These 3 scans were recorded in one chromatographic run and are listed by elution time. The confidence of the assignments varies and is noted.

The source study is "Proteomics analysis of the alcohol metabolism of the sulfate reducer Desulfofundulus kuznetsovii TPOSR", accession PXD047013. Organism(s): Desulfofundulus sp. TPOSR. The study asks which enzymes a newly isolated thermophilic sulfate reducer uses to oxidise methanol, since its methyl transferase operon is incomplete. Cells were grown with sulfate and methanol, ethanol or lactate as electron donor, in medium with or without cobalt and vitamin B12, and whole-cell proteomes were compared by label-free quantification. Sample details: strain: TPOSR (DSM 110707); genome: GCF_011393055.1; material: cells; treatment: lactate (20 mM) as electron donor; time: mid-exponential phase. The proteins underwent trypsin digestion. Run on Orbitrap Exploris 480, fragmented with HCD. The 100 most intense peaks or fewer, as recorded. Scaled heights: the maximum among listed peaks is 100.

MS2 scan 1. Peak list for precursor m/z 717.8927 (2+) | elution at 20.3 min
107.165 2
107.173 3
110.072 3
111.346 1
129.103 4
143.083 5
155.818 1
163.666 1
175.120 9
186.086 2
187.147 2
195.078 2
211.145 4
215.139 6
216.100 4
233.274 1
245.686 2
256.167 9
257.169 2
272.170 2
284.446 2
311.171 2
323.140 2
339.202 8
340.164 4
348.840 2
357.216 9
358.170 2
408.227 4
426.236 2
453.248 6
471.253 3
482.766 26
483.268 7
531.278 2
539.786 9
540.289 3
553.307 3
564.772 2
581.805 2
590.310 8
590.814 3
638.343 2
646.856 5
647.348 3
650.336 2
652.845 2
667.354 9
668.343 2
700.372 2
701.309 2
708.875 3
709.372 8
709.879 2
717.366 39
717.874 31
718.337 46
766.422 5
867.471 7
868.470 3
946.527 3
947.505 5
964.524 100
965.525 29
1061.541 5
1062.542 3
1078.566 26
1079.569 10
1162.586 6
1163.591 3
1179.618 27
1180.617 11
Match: AAITNPTVNSYKR
Est. probability: 99%
Monoisotopic mass: 1433.7627 Da | Precursor mass error: +5.7 ppm | Backbone bonds with an ion: 9 of 12 | Termini: one end was not made by the enzyme
Ions assigned: 143.08 = b2; 175.12 = y1; 187.15 = internal IT-CO; 215.14 = internal IT; 216.10 = internal TN; 256.17 = b3; 257.17 = b3 iso1; 339.20 = b4-H2O; 357.22 = b4; 426.24 = internal ITNP; 453.25 = b5-H2O; 471.25 = b5; 482.77 = y8^2; 483.27 = y8^2 iso1; 531.28 = y9-NH3^2; 539.79 = y9^2; 540.29 = y9^2 iso1; 553.31 = y4; 581.81 = y10-NH3^2; 590.31 = y10^2; 590.81 = y10^2 iso1; 638.34 = y11-NH3^2; 646.86 = y11^2; 650.34 = y5-NH3; 667.35 = y5; 709.37 = precursor-NH3^2; 709.88 = precursor-NH3^2 iso1; 766.42 = y6; 867.47 = y7; 868.47 = y7 iso1; 947.51 = y8-NH3; 964.52 = y8; 965.53 = y8 iso1; 1061.54 = y9-NH3; 1062.54 = y9-NH3 iso1; 1078.57 = y9; 1079.57 = y9 iso1; 1162.59 = y10-NH3; 1163.59 = y10-NH3 iso1; 1179.62 = y10; 1180.62 = y10 iso1

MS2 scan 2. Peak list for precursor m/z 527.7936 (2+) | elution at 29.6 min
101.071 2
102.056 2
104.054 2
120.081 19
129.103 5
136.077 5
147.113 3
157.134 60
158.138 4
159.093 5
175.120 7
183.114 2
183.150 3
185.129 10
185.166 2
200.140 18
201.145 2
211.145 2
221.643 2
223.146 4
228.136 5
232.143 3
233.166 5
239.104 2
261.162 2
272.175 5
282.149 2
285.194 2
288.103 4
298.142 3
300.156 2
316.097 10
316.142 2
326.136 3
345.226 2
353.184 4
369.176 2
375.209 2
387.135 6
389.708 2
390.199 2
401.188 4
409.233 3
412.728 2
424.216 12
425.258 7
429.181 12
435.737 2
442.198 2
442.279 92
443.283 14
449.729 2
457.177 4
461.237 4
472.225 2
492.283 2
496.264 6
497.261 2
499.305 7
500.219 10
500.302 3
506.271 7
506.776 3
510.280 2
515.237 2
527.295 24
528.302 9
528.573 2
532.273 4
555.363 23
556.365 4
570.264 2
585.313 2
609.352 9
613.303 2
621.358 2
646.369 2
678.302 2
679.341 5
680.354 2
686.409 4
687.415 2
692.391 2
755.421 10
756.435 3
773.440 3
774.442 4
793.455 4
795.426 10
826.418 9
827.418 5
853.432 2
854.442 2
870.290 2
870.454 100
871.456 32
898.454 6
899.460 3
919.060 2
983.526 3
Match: AIDS[Dehydrated]MIPIGR
Est. probability: 65%
Also possible: AID[Dehydrated]SMIPIGR (25%)
Positional isomers that this scan does not fully resolve.
Ions assigned for the leading candidate: 104.05 = imm(M); 157.13 = a2; 158.14 = a2 iso1; 175.12 = y1; 183.15 = internal IP-CO; 185.13 = b2; 211.15 = internal IP; 232.14 = y2; 282.15 = b3-H2O; 298.14 = internal IDS[Dehydrated]; 300.16 = b3; 316.10 = internal DS[Dehydrated]M; 345.23 = y3; 369.18 = b4; 429.18 = internal IDS[Dehydrated]M; 442.28 = y4; 443.28 = y4 iso1; 472.23 = a5; 500.22 = b5; 555.36 = y5; 556.37 = y5 iso1; 585.31 = a6; 613.30 = b6; 686.41 = y6; 687.42 = y6 iso1; 755.42 = y7; 853.43 = y8-NH3; 854.44 = y8-NH3 iso1; 870.45 = y8; 871.46 = y8 iso1

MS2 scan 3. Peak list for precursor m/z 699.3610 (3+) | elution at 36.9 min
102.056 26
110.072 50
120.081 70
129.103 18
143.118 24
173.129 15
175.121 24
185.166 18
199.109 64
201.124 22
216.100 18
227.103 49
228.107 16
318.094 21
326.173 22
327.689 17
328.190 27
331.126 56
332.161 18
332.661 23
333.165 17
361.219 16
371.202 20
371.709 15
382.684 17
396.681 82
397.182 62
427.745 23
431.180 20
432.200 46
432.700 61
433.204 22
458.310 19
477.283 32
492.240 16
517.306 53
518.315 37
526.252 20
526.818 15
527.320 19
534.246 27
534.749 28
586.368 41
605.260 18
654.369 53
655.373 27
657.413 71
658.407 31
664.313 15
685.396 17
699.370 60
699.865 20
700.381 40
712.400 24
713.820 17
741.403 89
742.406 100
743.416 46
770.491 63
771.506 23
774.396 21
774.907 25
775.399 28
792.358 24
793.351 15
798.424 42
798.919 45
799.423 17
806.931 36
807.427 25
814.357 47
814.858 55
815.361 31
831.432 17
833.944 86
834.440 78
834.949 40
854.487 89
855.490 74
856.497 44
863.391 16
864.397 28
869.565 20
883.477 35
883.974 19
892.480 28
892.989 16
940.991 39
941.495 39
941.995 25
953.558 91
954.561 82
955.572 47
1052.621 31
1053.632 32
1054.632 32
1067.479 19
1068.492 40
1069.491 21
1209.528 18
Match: TNDVAGDGTTTATVLAQAIVR with a sodium ion in place of a proton (+21.982 Da); the site is not settled
Est. probability: 90%
Ions assigned: 175.12 = y1; 216.10 = b2; 331.13 = b3; 458.31 = y4; 586.37 = y5; 657.41 = y6; 770.49 = y7; 798.42 = y16^2; 798.92 = y16^2 iso1; 799.42 = y16^2 iso2; 833.94 = y17^2; 834.44 = y17^2 iso1; 869.57 = y8; 883.48 = y18^2; 883.97 = y18^2 iso1; 940.99 = y19^2; 941.50 = y19^2 iso1; 942.00 = y19^2 iso2